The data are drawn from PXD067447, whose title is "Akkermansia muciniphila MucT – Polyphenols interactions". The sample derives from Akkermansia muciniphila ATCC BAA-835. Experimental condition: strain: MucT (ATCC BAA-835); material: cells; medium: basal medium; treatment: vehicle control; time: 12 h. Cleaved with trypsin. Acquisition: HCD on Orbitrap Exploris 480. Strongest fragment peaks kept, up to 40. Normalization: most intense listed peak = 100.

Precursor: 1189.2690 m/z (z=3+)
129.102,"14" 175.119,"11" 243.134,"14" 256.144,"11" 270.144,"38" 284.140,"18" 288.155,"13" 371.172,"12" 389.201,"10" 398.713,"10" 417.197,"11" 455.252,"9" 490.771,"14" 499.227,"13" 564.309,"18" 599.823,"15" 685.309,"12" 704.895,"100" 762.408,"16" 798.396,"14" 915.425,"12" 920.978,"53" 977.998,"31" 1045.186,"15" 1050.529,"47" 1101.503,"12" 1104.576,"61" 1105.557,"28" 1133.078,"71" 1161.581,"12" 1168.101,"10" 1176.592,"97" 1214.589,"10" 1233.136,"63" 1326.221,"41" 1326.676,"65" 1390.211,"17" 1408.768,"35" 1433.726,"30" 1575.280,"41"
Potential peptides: {"SSLEPWSQWLSGPGVNPGYDPLAFAIQEAHRR": "90%"}
PTMs: none
Monoisotopic mass: 3564.7538 Da
Precursor error: +8.8 ppm
Backbone bonds with an ion: 19 of 31
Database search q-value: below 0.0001
Protein match: Fibronectin type-III domain-containing protein (Amuc_1593, B2ULM6)
Species: Akkermansia muciniphila
Peak assignments:
m/z 704.895: y(12)++
m/z 1176.592: y(22)++
m/z 1133.078: y(21)++
m/z 1233.136: y(23)++
m/z 1104.576: y(20)++
m/z 920.978: y(16)++
m/z 1575.280: y(28)++
m/z 270.144: b(3)-H2O+
m/z 1408.768: y(12)+
m/z 977.998: y(17)++
m/z 1433.726: y(26)++
m/z 284.140: int. PW
m/z 564.309: y(9)++
m/z 1390.211: y(25)++
m/z 762.408: y(13)++
m/z 599.823: y(10)++
m/z 490.771: y(8)++
m/z 243.134: int. LE
m/z 798.396: int. PWSQWL
m/z 499.227: int. PWSQ
m/z 288.155: b(3)+
m/z 1101.503: b(9)+
m/z 915.425: b(8)+
m/z 685.309: int. PWSQW
m/z 371.172: int. PWS
m/z 417.197: b(4)+
m/z 256.144: int. PW-CO
m/z 175.119: y(1)+
m/z 398.713: y(6)++
m/z 389.201: a(4)+
m/z 1214.589: b(10)+
m/z 455.252: y(7)++